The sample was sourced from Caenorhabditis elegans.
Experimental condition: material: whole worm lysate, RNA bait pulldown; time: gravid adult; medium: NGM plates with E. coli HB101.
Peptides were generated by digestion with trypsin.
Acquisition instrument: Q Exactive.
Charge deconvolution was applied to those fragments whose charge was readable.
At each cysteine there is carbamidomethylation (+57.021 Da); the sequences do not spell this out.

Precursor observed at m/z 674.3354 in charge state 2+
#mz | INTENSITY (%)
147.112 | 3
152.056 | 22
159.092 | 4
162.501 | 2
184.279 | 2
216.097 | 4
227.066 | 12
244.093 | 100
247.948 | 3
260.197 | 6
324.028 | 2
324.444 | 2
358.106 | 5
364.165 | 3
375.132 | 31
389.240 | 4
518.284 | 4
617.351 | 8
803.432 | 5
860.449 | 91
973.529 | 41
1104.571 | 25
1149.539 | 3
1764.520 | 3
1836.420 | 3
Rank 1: DQMIGWVEELK (99%)
Modifications: none
Formula: C60H94N14O19S
Calculated mass: 1346.6540 Da
Bond coverage: 9 of 10
Protein: Dynein heavy chain, cytoplasmic (dhc-1, Q19020)
Position in protein: 4251-4261
Species: Caenorhabditis elegans
Peak labels: 244.093 -> b2, 860.449 -> y7, 973.529 -> y8, 375.132 -> b3, 1104.571 -> y9, 227.066 -> b2-NH3, 617.351 -> y5, 260.197 -> y2, 803.432 -> y6, 358.106 -> b3-NH3, 216.097 -> a2, 159.092 -> immonium W, 389.240 -> y3, 518.284 -> y4, 147.112 -> y1